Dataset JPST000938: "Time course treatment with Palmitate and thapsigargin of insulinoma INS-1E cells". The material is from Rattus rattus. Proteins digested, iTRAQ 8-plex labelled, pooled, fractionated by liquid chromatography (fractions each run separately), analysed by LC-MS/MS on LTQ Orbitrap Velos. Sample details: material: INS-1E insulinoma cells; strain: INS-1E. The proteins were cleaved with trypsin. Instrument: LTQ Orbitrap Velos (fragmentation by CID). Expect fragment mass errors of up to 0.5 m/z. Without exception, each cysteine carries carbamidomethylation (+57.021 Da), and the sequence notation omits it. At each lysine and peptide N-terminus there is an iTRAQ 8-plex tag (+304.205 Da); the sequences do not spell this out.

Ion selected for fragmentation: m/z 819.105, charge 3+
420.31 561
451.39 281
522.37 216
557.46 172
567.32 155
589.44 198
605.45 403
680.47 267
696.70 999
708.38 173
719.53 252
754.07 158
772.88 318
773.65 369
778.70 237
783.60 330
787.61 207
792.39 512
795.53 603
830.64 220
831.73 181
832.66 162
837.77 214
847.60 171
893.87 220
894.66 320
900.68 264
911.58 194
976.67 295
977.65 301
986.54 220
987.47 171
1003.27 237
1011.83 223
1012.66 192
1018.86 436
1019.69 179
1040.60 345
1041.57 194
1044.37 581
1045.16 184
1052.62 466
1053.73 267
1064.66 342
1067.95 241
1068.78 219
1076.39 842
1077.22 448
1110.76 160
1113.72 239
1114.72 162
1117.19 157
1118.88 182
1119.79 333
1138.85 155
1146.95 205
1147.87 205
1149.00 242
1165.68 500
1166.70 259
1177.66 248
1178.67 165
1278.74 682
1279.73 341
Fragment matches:
| m/z | ion |
|---|---|
| 420.31 | b1 |
| 451.39 | y1 |
| 522.37 | y2 |
| 567.32 | b2 |
| 589.44 | y7++ |
| 680.47 | b3 |
| 708.38 | b10++ |
| 772.88 | b11++ |
| 783.60 | y4 |
| 787.61 | y11++ |
| 795.53 | b4 |
| 911.58 | y5 |
| 1003.27 | b15++ |
| 1018.86 | y15++ |
| 1040.60 | y6 |
| 1041.57 | y6 isotope |
| 1052.62 | b7 |
| 1053.73 | b7 isotope |
| 1165.68 | b8 |
| 1166.70 | b8 isotope |
| 1177.66 | y7 |
| 1178.67 | y7 isotope |
| 1278.74 | b9 |
| 1279.73 | b9 isotope |
Putative IDs:
- DFIDSLGLLHEQNM(ox)AK 99%
Calculated monoisotopic mass: 2454.3038 Da
Source protein: Eukaryotic translation initiation factor 3 subunit M (Eif3m, A6HNV6)
Neutral mass: 2454.293 Da